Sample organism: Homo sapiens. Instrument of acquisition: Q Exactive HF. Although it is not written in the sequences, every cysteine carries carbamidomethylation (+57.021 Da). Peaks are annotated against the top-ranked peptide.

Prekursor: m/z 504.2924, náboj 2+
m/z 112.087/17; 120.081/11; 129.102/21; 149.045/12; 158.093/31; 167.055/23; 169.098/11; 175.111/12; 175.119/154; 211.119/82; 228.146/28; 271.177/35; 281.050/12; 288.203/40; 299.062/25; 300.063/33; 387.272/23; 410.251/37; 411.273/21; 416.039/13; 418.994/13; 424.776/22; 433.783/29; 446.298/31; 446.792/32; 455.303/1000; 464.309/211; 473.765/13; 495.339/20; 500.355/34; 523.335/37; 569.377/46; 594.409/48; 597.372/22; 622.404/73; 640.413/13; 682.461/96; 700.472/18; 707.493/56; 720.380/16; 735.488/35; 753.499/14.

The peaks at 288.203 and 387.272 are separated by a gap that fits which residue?
The step is 99.069; valine (V) has residue mass 99.068 and matches it.

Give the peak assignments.
175.119 y1 | 288.203 y2 | 387.272 y3 | 500.355 y4 | 228.146 b2 | 720.380 b6 | 158.093 y1-NH3 | 271.177 y2-NH3 | 569.377 y5-H3PO4 | 682.461 y6-H3PO4 | 211.119 b2-NH3 | 410.251 b4-H3PO4 | 523.335 b5-H3PO4 | 622.404 b6-H3PO4 | 735.488 b7-H3PO4 | 455.303 prec-H3PO4++ | 112.087 R-NH3 immonium

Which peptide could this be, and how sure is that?
ARLS[Phospho]LVIR - 0.99

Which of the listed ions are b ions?
b2 and b6.

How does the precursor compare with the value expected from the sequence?
Since the calculated m/z is 504.2917, the error works out to +1.4 ppm.

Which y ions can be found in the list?
y1, y2, y3 and y4.

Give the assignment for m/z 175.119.
Ion y1 is the peak at m/z 175.119: the last residue (R), charge 1+.